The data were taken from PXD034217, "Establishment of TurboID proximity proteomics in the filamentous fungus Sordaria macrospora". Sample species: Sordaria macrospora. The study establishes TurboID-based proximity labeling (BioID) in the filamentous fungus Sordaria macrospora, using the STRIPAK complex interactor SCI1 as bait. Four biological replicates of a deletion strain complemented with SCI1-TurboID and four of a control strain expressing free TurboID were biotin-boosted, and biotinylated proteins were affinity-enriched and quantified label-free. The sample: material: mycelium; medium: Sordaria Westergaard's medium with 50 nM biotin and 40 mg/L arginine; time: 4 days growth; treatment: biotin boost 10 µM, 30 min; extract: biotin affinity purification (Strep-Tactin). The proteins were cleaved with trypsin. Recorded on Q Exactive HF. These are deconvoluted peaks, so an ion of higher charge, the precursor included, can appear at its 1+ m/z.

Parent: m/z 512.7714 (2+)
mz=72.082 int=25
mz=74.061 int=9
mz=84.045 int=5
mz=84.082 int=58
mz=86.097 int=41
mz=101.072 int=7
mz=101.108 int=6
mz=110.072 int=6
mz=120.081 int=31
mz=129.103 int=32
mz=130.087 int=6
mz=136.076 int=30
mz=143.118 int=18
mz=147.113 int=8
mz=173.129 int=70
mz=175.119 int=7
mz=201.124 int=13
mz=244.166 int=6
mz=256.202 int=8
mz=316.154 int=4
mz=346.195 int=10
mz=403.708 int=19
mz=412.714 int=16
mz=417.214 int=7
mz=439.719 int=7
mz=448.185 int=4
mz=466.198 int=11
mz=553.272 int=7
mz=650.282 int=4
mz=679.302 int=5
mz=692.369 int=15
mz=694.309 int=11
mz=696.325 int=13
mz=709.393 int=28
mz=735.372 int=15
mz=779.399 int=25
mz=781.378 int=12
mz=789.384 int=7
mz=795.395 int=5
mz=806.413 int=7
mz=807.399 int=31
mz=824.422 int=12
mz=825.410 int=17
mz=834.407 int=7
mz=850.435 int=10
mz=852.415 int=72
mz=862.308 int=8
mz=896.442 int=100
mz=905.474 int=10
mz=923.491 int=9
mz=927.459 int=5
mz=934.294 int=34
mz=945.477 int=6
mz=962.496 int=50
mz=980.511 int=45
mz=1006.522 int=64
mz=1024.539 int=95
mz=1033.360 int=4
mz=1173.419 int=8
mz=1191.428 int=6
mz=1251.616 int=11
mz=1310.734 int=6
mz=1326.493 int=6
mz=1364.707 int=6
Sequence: unknown
Neutral mass: 1023.528 Da